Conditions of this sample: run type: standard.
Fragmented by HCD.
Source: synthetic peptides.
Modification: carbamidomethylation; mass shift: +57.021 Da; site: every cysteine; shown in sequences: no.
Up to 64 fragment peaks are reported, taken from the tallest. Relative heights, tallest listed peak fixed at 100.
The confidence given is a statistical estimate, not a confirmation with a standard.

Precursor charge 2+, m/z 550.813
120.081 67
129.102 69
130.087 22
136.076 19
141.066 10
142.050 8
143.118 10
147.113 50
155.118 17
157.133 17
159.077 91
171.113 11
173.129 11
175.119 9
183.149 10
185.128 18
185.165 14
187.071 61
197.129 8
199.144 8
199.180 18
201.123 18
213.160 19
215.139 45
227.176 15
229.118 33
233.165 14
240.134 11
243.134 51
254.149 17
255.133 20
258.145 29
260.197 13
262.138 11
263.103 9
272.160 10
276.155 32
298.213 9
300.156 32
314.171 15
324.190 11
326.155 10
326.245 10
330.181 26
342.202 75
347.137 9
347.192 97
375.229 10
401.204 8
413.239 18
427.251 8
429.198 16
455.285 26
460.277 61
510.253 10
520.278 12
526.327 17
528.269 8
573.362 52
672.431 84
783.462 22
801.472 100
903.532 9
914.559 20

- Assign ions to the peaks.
  y1 +K at 147.113; y2 +E at 276.155; y3 +A at 347.192; y4 +I at 460.277; y5 +L at 573.362; y6 +V at 672.431; y7 +E at 801.472; y8 +I at 914.559; b2 +DA at 187.071; b3 +I at 300.156; b4 +E at 429.198; b5 +V at 528.269; y1-H2O at 129.102; y1-NH3 at 130.087; y2-H2O at 258.145; y7-H2O at 783.462; b5-H2O at 510.253; a2 at 159.077; a3 at 272.160; a4 at 401.204; internal-AI-CO at 157.133; internal-AI at 185.128; internal-VL-CO at 185.165; internal-LI-CO at 199.180; internal-EV-CO at 201.123; internal-VL at 213.160; internal-IE-CO at 215.139; internal-LI at 227.176; internal-EV at 229.118; internal-IE at 243.134; internal-LIA at 298.213; internal-AIE at 314.171; internal-IEV-H2O at 324.190; internal-VLI at 326.245; internal-IEV at 342.202; internal-AIEV at 413.239; internal-IEVL at 455.285

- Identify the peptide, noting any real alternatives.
  DAIEVLIAEK (confidence 99%)

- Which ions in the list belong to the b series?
  b2, b3, b4 and b5.